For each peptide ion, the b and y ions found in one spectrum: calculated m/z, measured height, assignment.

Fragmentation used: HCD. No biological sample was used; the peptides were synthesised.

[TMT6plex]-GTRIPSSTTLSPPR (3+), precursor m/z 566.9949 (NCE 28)
<pre>
mz 175.119 abund 225 y1
mz 272.172 abund 37 y2
mz 272.674 abund 287 b3++
mz 329.216 abund 137 b4++
mz 369.224 abund 275 y3
mz 421.258 abund 50 b6++
mz 456.257 abund 300 y4
mz 464.774 abund 87 b7++
mz 515.298 abund 137 b8++
mz 521.780 abund 87 y10++
mz 565.822 abund 225 b9++
mz 569.341 abund 200 y5
mz 578.322 abund 25 y11++
mz 622.364 abund 337 b10++
mz 665.880 abund 999 b11++
mz 670.388 abund 137 y6
mz 762.933 abund 62 b13++
mz 771.436 abund 537 y7
mz 858.468 abund 75 y8
mz 945.500 abund 37 y9
mz 1042.553 abund 125 y10
</pre>

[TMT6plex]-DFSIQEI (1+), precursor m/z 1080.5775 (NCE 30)
<pre>
mz 132.102 abund 20 y1
mz 345.197 abund 420 b1
mz 389.203 abund 40 y3
mz 492.266 abund 390 b2
mz 579.298 abund 829 b3
mz 692.382 abund 999 b4
mz 736.388 abund 20 y6
mz 820.440 abund 909 b5
mz 949.483 abund 959 b6
</pre>

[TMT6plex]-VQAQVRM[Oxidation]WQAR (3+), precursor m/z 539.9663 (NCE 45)
<pre>
mz 175.119 abund 963 y1
mz 246.156 abund 178 y2
mz 329.239 abund 642 b1
mz 374.215 abund 202 y3
mz 456.285 abund 274 b6++
mz 457.297 abund 999 b2
mz 481.753 abund 12 y7++
mz 528.334 abund 606 b3
mz 529.803 abund 12 b7++
mz 560.294 abund 345 y4
mz 645.330 abund 48 y10++
mz 656.393 abund 619 b4
mz 722.390 abund 48 b10++
mz 755.461 abund 214 b5
mz 1244.677 abund 24 b8
</pre>

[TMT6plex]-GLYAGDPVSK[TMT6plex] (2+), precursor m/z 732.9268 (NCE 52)
<pre>
mz 287.192 abund 999 b1
mz 376.276 abund 150 y1
mz 400.276 abund 509 b2
mz 463.308 abund 180 y2
mz 562.376 abund 40 y3
mz 563.339 abund 210 b3
mz 634.376 abund 60 b4
mz 659.429 abund 90 y4
mz 691.398 abund 40 b5
mz 806.425 abund 80 b6
</pre>

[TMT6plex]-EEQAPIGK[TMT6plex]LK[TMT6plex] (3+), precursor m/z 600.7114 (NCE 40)
<pre>
mz 359.213 abund 519 b1
mz 376.276 abund 589 y1
mz 423.812 abund 80 y3++
mz 452.323 abund 270 y4++
mz 488.255 abund 609 b2
mz 489.360 abund 410 y2
mz 508.865 abund 50 y5++
mz 557.392 abund 899 y6++
mz 592.910 abund 330 y7++
mz 616.314 abund 979 b3
mz 656.387 abund 260 b8++
mz 687.351 abund 999 b4
mz 712.929 abund 140 b9++
mz 721.461 abund 250 y9++
mz 784.404 abund 110 b5
mz 846.618 abund 60 y3
mz 897.488 abund 180 b6
mz 903.639 abund 350 y4
mz 954.509 abund 100 b7
mz 1016.723 abund 110 y5
mz 1113.776 abund 519 y6
mz 1184.813 abund 140 y7
mz 1312.872 abund 10 y8
</pre>

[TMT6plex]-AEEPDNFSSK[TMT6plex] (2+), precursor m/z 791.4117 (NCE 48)
<pre>
mz 301.207 abund 859 b1
mz 376.276 abund 260 y1
mz 430.250 abund 999 b2
mz 463.308 abund 210 y2
mz 550.340 abund 170 y3
mz 559.292 abund 380 b3
mz 656.345 abund 40 b4
mz 697.408 abund 70 y4
mz 771.372 abund 180 b5
mz 811.451 abund 60 y5
mz 885.415 abund 60 b6
mz 926.478 abund 20 y6
mz 1023.531 abund 30 y7
</pre>

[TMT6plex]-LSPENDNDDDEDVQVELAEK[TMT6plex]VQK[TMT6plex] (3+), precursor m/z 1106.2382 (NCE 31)
<pre>
mz 343.254 abund 569 b1
mz 376.276 abund 380 y1
mz 430.286 abund 999 b2
mz 480.834 abund 320 y4++
mz 504.334 abund 450 y2
mz 545.355 abund 180 y5++
mz 580.874 abund 210 y6++
mz 603.403 abund 380 y3
mz 637.416 abund 350 y7++
mz 656.382 abund 390 b4
mz 701.937 abund 320 y8++
mz 751.471 abund 330 y9++
mz 770.425 abund 220 b5
mz 815.501 abund 380 y10++
mz 865.035 abund 909 y11++
mz 885.452 abund 759 b6
mz 922.548 abund 180 y12++
mz 960.661 abund 300 y4
mz 987.070 abund 589 y13++
mz 999.494 abund 160 b7
mz 1044.583 abund 519 y14++
mz 1089.703 abund 500 y5
mz 1102.097 abund 480 y15++
mz 1114.521 abund 500 b8
mz 1160.740 abund 619 y6
mz 1216.631 abund 500 y17++
mz 1229.548 abund 440 b9
mz 1273.824 abund 380 y7
mz 1274.145 abund 110 y18++
mz 1331.166 abund 210 y19++
mz 1344.575 abund 400 b10
mz 1357.656 abund 250 b20++
mz 1395.688 abund 40 y20++
mz 1402.867 abund 599 y8
mz 1407.190 abund 270 b21++
mz 1444.214 abund 549 y21++
mz 1473.618 abund 160 b11
mz 1487.730 abund 340 y22++
mz 1501.935 abund 300 y9
mz 1588.645 abund 539 b12
mz 1629.994 abund 190 y10
mz 1687.713 abund 210 b13
mz 1729.062 abund 50 y11
mz 1815.772 abund 60 b14
</pre>

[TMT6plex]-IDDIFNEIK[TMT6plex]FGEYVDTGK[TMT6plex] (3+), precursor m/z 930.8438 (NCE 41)
<pre>
mz 343.254 abund 210 b1
mz 376.276 abund 170 y1
mz 433.297 abund 240 y2
mz 458.281 abund 340 b2
mz 534.345 abund 490 y3
mz 573.308 abund 999 b3
mz 649.372 abund 190 y4
mz 686.392 abund 260 b4
mz 748.440 abund 90 y5
mz 773.948 abund 100 b9++
mz 833.461 abund 140 b5
mz 911.504 abund 90 y6
mz 940.514 abund 60 b12++
mz 947.504 abund 110 b6
mz 1040.546 abund 30 y7
mz 1076.546 abund 160 b7
mz 1097.568 abund 110 y8
mz 1189.630 abund 60 b8
mz 1244.636 abund 70 y9
</pre>

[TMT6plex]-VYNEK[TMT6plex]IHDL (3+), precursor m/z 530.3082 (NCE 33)
<pre>
mz 132.102 abund 10 y1
mz 247.129 abund 50 y2
mz 329.239 abund 30 b1
mz 384.188 abund 230 y3
mz 427.768 abund 10 y5++
mz 492.290 abund 50 y6++
mz 497.272 abund 30 y4
mz 546.826 abund 699 b5++
mz 603.368 abund 999 b6++
mz 606.345 abund 50 b3
mz 630.843 abund 10 y8++
mz 671.898 abund 80 b7++
mz 735.387 abund 20 b4
</pre>

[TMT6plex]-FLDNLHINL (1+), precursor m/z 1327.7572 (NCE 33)
<pre>
mz 377.239 abund 140 b1
mz 490.323 abund 100 b2
mz 496.288 abund 80 y4
mz 605.350 abund 589 b3
mz 719.393 abund 699 b4
mz 723.415 abund 50 y6
mz 832.477 abund 789 b5
mz 838.442 abund 30 y7
mz 951.526 abund 40 y8
mz 969.536 abund 999 b6
mz 1082.620 abund 280 b7
mz 1196.662 abund 170 b8
</pre>

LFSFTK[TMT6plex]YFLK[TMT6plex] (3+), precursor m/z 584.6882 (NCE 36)
<pre>
mz 261.160 abund 250 b2
mz 348.192 abund 70 b3
mz 376.276 abund 769 y1
mz 489.360 abund 639 y2
mz 578.878 abund 220 y5++
mz 629.402 abund 340 y6++
mz 636.428 abund 420 y3
mz 702.936 abund 250 y7++
mz 746.452 abund 999 y8++
mz 799.492 abund 500 y4
mz 819.987 abund 160 y9++
</pre>

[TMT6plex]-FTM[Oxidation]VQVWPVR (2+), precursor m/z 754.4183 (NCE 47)
<pre>
mz 175.119 abund 999 y1
mz 274.187 abund 40 y2
mz 371.240 abund 470 y3
mz 377.239 abund 569 b1
mz 478.286 abund 539 b2
mz 557.319 abund 230 y4
mz 625.322 abund 210 b3
mz 656.388 abund 90 y5
mz 724.390 abund 80 b4
mz 784.446 abund 70 y6
mz 852.449 abund 140 b5
mz 883.515 abund 140 y7
</pre>

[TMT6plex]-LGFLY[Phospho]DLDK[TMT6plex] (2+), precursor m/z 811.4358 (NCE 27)
<pre>
mz 343.254 abund 390 b1
mz 376.276 abund 999 y1
mz 400.276 abund 150 b2
mz 491.303 abund 90 y2
mz 547.344 abund 170 b3
mz 604.387 abund 450 y3
mz 660.428 abund 90 b4
mz 719.414 abund 70 y4
mz 903.458 abund 50 b5
mz 962.443 abund 70 y5
mz 1018.485 abund 340 b6
mz 1075.527 abund 100 y6
mz 1131.569 abund 50 b7
mz 1222.596 abund 90 y7
mz 1246.596 abund 480 b8
mz 1279.617 abund 230 y8
</pre>